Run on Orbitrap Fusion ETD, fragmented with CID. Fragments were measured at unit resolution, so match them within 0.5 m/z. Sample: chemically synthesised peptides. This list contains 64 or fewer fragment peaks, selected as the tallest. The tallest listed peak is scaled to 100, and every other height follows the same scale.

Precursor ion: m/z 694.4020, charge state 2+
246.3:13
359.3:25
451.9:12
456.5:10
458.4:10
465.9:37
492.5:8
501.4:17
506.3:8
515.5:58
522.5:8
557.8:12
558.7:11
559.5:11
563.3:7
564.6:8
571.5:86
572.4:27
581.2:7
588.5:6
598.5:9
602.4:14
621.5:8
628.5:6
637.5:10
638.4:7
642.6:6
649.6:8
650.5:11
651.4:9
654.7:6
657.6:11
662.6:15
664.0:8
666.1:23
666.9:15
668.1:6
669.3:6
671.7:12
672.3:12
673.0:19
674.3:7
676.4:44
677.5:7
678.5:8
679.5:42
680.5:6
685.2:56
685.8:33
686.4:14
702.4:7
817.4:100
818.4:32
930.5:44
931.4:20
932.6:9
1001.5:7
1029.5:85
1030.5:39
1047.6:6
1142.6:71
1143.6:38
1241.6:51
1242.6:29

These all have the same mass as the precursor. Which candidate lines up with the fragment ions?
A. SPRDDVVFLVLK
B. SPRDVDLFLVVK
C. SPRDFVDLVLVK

The answer is C.

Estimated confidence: 0.99
Identified fragments: 246.3 = y2 | 359.3 = y3 | 458.4 = y4 | 465.9 = b8++ | 515.5 = b9++ or y9-H2O++ | 571.5 = y5 | 572.4 = y5 isotope | 602.4 = y10++ | 621.5 = b11++ | 674.3 = a6 | 685.2 = p-H2O++ | 686.4 = y6 | 702.4 = b6 | 817.4 = b7 | 818.4 = b7 isotope | 930.5 = b8 | 931.4 = b8 isotope | 932.6 = y8 | 1001.5 = a9 | 1029.5 = b9 | 1030.5 = b9 isotope | 1047.6 = y9 | 1142.6 = b10 | 1143.6 = b10 isotope | 1241.6 = b11 | 1242.6 = b11 isotope